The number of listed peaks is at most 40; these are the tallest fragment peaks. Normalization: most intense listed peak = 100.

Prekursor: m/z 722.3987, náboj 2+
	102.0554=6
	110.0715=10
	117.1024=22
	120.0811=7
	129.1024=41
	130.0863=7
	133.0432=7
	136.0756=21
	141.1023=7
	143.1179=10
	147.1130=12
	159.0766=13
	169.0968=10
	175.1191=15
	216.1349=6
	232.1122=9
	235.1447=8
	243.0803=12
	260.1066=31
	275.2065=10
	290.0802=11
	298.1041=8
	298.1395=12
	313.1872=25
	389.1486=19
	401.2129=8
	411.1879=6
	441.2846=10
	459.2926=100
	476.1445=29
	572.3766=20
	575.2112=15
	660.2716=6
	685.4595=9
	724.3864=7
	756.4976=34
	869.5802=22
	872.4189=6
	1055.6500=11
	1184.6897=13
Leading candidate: VC[+57.0215]EE[+57.0215]IAIIPSKK
Estimated probability: 0.90
Other contenders: none close
Mods: carbamidomethylation on C2 and carbamidomethylation on E4
Molecular formula: C63H110N16O20S
Intensity explained: 71%
Backbone bonds with an ion: 9 of 11
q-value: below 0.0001
Source protein: Small ribosomal subunit protein eS17 (RPS17, P08708)
Position in protein: 34-45
Order not shown by the fragments: V1-C2, P9-S10
Annotation: 102.0554 Imm-E; 129.1024 y1-H2O; 130.0863 y1-NH3; 133.0432 Imm-C(cam); 147.1130 y1; 216.1349 internal SK; 232.1122 a2; 260.1066 b2; 275.2065 y2; 290.0802 internal C[+57.0215]E; 313.1872 internal PSK; 389.1486 b3; 441.2846 y4-H2O; 459.2926 y4; 476.1445 internal C[+57.0215]EE[+57.0215]; 572.3766 y5; 575.2112 b4; 685.4595 y6; 756.4976 y7; 869.5802 y8; 872.4189 b7; 1055.6500 y9; 1184.6897 y10

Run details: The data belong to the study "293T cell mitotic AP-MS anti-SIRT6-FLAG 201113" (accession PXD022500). organism=Homo sapiens. Conditions of this sample: strain: HEK293T; material: cells; treatment: paclitaxel (mitotic arrest); time: mitosis; medium: DMEM with 10% fetal bovine serum; extract: anti-FLAG immunoprecipitation, in-gel digest. Proteins were proteolysed with trypsin. MS2 spectra: HCD, acquired on Q Exactive HF.